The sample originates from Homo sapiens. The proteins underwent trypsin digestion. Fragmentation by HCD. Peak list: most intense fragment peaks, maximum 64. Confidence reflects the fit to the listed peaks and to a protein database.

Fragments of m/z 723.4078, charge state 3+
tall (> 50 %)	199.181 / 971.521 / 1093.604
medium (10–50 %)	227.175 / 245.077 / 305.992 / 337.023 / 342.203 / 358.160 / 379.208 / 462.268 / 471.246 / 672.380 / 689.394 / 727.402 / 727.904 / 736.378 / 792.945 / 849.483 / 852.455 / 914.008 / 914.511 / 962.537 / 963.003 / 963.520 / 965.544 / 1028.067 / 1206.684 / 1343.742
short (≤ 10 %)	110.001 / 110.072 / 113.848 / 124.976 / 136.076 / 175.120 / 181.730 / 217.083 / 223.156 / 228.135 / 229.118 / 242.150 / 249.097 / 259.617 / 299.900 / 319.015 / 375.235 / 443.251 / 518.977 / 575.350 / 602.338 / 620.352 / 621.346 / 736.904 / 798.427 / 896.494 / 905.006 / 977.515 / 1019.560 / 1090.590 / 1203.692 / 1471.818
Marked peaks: immonium H = 110.072, immonium Y = 136.076, y1 = 175.120, a2 = 199.181, int DE-CO = 217.083, b2 = 227.175, int NL = 228.135, int LD = 229.118, int IQ = 242.150, int DE = 245.077, b3 = 342.203, int LDE = 358.160, y3 = 375.235, int IQH = 379.208, a4 = 443.251, y4 = 462.268, b4 = 471.246, y5 = 575.350, b10(2+) = 602.338, y11(2+) = 672.380, y6 = 689.394, y12-H2O(2+) = 727.402, y12-H2O(2+)+i = 727.904, y13(2+) = 792.945, y14(2+) = 849.483, y7 = 852.455, y15-H2O(2+) = 905.006, y15(2+) = 914.008, y15(2+)+i = 914.511, b8 = 962.537, y16-NH3(2+) = 963.003, y8 = 965.544, y16(2+) = 971.521, y17-NH3(2+) = 1019.560, y17(2+) = 1028.067, y9 = 1093.604, y10 = 1206.684, y11 = 1343.742, y12 = 1471.818
Candidate: LLDEIIQHIQLYNLSISR
Assignment confidence: confident
Close rivals: none in contention
Chemical formula: C98H162N26O29
Precursor mass error: +0.7 ppm
Backbone bonds with an ion: 16 of 17
Source protein: Protein FAM135B (FAM135B, Q49AJ0)
Precursor neutral mass: 2167.202 Da
Residues whose order the peaks leave open: I16-S17